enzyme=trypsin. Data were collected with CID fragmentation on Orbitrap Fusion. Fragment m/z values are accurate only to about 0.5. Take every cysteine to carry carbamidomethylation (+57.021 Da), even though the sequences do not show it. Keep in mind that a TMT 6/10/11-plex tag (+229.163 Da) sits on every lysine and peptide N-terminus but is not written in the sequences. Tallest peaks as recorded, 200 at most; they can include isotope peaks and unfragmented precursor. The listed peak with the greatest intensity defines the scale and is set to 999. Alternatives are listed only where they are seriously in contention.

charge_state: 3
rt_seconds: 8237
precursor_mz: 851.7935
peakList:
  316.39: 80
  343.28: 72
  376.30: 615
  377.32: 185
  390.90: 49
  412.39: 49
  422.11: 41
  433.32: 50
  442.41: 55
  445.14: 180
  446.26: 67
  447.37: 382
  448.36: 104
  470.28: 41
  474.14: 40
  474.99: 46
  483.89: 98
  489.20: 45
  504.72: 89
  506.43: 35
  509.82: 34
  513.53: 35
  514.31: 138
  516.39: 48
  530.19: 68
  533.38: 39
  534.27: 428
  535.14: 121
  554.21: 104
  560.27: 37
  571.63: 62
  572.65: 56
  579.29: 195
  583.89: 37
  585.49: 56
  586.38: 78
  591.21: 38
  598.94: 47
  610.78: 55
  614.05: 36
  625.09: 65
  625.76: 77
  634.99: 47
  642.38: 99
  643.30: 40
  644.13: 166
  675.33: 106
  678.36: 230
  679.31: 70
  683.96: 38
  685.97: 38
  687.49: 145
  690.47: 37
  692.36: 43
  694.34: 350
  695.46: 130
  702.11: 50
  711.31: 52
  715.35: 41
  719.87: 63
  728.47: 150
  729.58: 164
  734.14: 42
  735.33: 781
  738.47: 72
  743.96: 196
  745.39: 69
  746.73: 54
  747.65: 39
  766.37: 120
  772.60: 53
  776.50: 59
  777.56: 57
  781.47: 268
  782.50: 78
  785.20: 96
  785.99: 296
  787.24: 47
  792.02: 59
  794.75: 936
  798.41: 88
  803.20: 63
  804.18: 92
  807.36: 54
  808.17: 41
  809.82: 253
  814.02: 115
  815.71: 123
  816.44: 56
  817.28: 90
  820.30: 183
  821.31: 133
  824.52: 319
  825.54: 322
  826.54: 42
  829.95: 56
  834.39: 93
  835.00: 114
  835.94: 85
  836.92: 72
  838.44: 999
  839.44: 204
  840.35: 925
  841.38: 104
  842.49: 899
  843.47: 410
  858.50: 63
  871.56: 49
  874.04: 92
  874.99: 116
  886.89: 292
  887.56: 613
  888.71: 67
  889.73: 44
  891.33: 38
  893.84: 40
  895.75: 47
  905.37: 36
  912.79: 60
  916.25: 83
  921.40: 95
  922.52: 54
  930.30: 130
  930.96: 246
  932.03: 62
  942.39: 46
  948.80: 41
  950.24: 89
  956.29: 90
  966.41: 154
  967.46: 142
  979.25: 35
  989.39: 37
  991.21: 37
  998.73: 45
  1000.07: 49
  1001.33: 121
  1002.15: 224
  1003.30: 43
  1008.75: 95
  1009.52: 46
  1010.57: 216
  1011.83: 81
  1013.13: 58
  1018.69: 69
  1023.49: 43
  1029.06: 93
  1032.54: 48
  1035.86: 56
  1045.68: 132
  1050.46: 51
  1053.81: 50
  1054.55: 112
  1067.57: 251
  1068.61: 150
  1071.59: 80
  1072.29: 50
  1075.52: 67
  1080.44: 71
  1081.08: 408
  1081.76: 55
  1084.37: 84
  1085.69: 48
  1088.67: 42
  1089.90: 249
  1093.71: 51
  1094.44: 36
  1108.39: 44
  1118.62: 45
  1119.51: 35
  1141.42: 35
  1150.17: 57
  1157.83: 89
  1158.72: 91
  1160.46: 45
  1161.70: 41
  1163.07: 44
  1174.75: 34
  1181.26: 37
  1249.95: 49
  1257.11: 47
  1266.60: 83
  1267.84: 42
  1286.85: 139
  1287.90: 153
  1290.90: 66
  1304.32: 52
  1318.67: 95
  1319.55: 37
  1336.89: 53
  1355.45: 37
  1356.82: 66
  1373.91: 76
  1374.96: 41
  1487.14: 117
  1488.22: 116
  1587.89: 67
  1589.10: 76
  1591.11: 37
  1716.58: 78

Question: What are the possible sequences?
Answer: IVEASLPAFESLTQGSCSAK [0.99]

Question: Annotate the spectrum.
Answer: 343.28: b1 | 376.30: y1 | 377.32: y1 isotope | 442.41: b2 | 447.37: y2 | 448.36: y2 isotope | 483.89: y7(2+) | 516.39: y3-18 | 534.27: y3 | 535.14: y3 isotope | 642.38: b4 | 643.30: b4 isotope | 644.13: b10(2+) | 678.36: b11-18(2+) | 687.49: b11(2+) | 694.34: y4 | 695.46: y4 isotope | 729.58: b5 | 743.96: b12(2+) | 781.47: y5 | 782.50: y5 isotope | 794.75: b13(2+) | 824.52: b6-18 | 838.44: y6 | 839.44: y6 isotope | 842.49: b6 | 843.47: b6 isotope | 966.41: y7 | 1010.57: b8 or b17(2+) | 1067.57: y8 | 1068.61: y8 isotope | 1089.90: b19(2+) | 1157.83: b9 | 1286.85: b10 | 1587.89: b13

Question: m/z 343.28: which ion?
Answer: m/z: 343.28 | Ion: b1 | Description: the first residue (I), charge 1+

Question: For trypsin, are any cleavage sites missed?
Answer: Zero.

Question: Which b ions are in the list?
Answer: b1, b2, b4, b5, b6, b9, b10, b11, b12, b13 and b19.

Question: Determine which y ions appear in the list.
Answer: y1, y2, y3, y4, y5, y6, y7 and y8.